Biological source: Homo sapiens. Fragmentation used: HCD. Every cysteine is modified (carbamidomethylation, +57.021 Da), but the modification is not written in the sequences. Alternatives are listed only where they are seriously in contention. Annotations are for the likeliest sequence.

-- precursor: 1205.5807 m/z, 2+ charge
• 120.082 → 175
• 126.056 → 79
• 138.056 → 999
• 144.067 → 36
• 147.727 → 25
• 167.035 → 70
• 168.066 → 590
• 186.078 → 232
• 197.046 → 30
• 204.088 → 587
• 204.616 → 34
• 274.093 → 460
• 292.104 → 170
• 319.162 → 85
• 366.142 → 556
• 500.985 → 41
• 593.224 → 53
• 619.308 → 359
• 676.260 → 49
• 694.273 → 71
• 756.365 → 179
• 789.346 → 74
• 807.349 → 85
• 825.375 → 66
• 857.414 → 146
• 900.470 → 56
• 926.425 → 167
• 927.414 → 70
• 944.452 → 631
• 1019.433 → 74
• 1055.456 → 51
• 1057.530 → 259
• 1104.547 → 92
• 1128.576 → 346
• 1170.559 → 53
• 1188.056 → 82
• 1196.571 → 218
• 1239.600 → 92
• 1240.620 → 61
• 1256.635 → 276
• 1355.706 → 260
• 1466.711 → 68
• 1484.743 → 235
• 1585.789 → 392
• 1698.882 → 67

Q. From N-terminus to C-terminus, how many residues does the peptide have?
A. Peptide length = 24 residues.

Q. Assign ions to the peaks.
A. imm(F) = 120.082, y3+ = 319.162, b6-H2O+ = 593.224, y7+ = 619.308, b7-H2O+ = 694.273, y8+ = 756.365, b8-H2O+ = 807.349, b8+ = 825.375, y9+ = 857.414, y18++ = 900.470, b9+ = 926.425, y10-NH3+ = 927.414, y10+ = 944.452, b10+ = 1055.456, y11+ = 1057.530, y22++ = 1104.547, y12+ = 1128.576, precursor-H2O++ = 1196.571, y13-NH3+ = 1239.600, y13+ = 1256.635, y14+ = 1355.706, b14+ = 1466.711, y15+ = 1484.743, y16+ = 1585.789, y17+ = 1698.882

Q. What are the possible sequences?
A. SN(deam)FSSSTLTEVQAISTHGGSVGDK [99%]

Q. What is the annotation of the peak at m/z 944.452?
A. The identity of the m/z 944.452 peak is y10+: the last 10 residues (STHGGSVGDK), charge 1+.

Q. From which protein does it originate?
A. Asialoglycoprotein receptor 2 (ASGR2, P07307), residues 101 to 124.